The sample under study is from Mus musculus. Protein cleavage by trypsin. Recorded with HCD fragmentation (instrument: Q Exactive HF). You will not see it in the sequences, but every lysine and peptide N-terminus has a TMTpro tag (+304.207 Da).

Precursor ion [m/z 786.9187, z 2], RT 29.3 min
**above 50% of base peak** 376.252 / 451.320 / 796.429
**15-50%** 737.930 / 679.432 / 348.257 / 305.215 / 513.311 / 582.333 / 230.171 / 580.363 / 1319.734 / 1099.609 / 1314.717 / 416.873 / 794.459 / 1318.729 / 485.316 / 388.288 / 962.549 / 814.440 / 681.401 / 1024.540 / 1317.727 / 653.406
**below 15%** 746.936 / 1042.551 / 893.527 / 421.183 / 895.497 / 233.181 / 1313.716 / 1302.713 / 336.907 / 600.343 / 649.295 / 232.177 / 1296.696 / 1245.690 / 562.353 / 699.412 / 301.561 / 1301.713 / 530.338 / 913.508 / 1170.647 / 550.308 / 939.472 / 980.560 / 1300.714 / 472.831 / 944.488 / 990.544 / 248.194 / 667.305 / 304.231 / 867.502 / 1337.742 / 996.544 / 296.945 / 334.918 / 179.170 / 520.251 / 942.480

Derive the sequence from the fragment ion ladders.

The precursor's neutral mass is 1571.823 Da, given m/z 786.9187 and charge 2+.

From the C-terminus, the y series, with water plus one proton (19.018) as its origin:
y1 451.320: +432.302 = K(+304.21)
y2 580.363: +129.043 = E
y3 679.432: +99.069 = V
y4 794.459: +115.027 = D
y5 893.527: +99.068 = V
Gap from the last y ion to MH+: 679.30 = a gap (residues unknown)

The b series goes from the N-terminus, and its starting value is a proton (1.007):
b1 376.252: +375.245 = A with the terminal +304.21
b2 513.311: +137.059 = H

From b 513.311, y 893.527 and the neutral mass: 167.00 = S(+79.97)

Matched to AHS(ph)VDVEK, 1571.821 Da calc.

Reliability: confident, 99%
Annotation:
- tag ion, 305.215
- a_1, 348.257
- b_1, 376.252
- y_1, 451.320
- a_2, 485.316
- b_2, 513.311
- y_7-H3PO4++, 550.308
- y_2-H2O, 562.353
- y_2, 580.363
- b_3-H3PO4, 582.333
- y_3, 679.432
- b_4-H3PO4, 681.401
- parent-H3PO4++, 737.930
- y_4, 794.459
- b_5-H3PO4, 796.429
- y_5, 893.527
- b_6-H3PO4, 895.497
- y_6-H3PO4, 962.549
- b_7-H3PO4, 1024.540
- y_7-H3PO4, 1099.609